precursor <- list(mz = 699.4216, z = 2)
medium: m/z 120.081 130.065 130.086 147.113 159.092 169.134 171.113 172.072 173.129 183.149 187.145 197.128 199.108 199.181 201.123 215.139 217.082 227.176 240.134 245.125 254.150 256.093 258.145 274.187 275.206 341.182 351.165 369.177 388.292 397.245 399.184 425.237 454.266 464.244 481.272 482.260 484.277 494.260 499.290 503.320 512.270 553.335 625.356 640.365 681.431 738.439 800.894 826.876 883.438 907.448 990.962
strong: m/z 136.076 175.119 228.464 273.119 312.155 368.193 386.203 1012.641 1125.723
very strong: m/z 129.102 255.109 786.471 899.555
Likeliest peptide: NGTLILSPVDIKK
Estimated confidence: 0.99
Next best: none close
Formula: C63H112N16O19; Calculated monoisotopic mass: 1396.8290 Da; Share of listed intensity explained: 72%; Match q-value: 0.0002; Residues whose order the peaks leave open: N1-G2, S7-V9
Assigned peaks:
y1-H2O 129.10
y1-NH3 130.09
y1 147.11
int(PV-CO) 169.13
b2 172.07
int(LS-CO) 173.13
int(TL-CO) 187.15
int(PV) 197.13
int(LI-CO) 199.18
int(LS) 201.12
int(TL) 215.14
int(LI) 227.18
a3 245.13
b3-H2O 255.11
b3-NH3 256.09
b3 273.12
y2 275.21
int(PVD) 312.16
b4-H2O 368.19
b4-NH3 369.18
b4 386.20
y3 388.29
int(LSPV) 397.25
int(PVDI) 425.24
b5-H2O 481.27
b5-NH3 482.26
b5 499.29
y4 503.32
int(PVDIK) 553.34
y6-H2O 681.43
y7 786.47
y8 899.56
y9 1012.64
y10 1125.72

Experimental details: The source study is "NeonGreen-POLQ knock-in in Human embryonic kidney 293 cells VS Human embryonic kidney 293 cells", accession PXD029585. Sample source (organism): Homo sapiens. Sample conditions: strain: HEK-293T; material: nuclear extract; extract: mNeonGreen-Trap immunoprecipitation. Peptides were produced with trypsin as the protease. MS instrument: Orbitrap Exploris 480 | fragmentation: HCD.